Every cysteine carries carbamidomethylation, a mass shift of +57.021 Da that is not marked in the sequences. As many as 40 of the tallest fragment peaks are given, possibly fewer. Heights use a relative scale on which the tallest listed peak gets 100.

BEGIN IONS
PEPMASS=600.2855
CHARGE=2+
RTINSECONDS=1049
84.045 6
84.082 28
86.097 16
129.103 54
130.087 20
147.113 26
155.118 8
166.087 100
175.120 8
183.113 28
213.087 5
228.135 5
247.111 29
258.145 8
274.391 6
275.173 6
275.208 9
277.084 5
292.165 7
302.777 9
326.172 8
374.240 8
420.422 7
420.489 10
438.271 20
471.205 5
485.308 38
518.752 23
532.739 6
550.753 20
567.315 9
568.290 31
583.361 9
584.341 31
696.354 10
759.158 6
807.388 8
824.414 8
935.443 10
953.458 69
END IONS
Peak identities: y1 (147.113) | y2 (275.208) | y3 (438.271) | y4 (567.315) | y5 (696.354) | y6 (824.414) | y7 (953.458) | y8++ (550.753) | b2 (247.111) | y1-H2O (129.103) | y1-NH3 (130.087) | y6-NH3 (807.388) | y7-H2O (935.443) | y8-CH4SO++ (518.752) | b2-CH4SO (183.113) | E-H2O immonium (84.045) | K-NH3 immonium (84.082)
Shortlist: {"VM[+15.9949]EQEEYKK": "99%"}
Calculated monoisotopic mass: 1198.5540 Da | Error: +2.0 ppm | Share of listed intensity explained: 52% | Neutral mass: 1198.556 Da | Peptide ends: one end was not made by the enzyme | Order taken from the database: none

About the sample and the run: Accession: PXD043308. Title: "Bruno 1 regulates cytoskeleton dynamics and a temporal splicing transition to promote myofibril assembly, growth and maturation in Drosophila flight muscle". The sample is from Drosophila melanogaster. Experimental condition: material: flight muscle. Proteins were proteolysed with trypsin. Instrument and fragmentation method: Q Exactive HF, HCD.